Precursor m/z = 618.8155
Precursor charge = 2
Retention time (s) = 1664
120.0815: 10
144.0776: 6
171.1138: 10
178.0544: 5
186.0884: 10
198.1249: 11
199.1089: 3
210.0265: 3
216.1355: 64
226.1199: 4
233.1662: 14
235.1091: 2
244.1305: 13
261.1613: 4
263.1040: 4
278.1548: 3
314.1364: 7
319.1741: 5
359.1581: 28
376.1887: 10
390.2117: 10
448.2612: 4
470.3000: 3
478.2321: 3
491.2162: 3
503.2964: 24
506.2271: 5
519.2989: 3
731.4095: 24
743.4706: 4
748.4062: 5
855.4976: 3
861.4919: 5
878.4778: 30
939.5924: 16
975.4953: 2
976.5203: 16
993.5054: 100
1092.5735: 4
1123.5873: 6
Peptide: (+57.02)-SVDFIDIASGR
Conf.: 80%
Not ruled out: none in contention
Precursor neutral mass: 1235.616 Da
Annotated peaks:
* 120.0815 = immonium F
* 216.1355 = a_2
* 226.1199 = b_2-18
* 233.1662 = int FI-28
* 235.1091 = int DF-28
* 244.1305 = b_2
* 261.1613 = int FI
* 263.1040 = int DF
* 319.1741 = y_3
* 359.1581 = b_3
* 376.1887 = int DFI
* 390.2117 = y_4
* 478.2321 = a_4
* 491.2162 = int DFID
* 503.2964 = y_5
* 506.2271 = b_4
* 731.4095 = y_7
* 878.4778 = y_8
* 975.4953 = y_9-18
* 993.5054 = y_9
* 1092.5735 = y_10

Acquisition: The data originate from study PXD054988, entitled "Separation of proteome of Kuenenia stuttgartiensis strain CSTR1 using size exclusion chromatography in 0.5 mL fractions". Organism(s): Candidatus Kuenenia stuttgartensis. Recorded for this sample: run type: fraction series; strain: CSTR1; material: cell extract; extract: size exclusion fraction F17 (0.5 mL); fraction: F17. Peptides were generated by digestion with trypsin. Instrument: Orbitrap Fusion; fragmentation: HCD.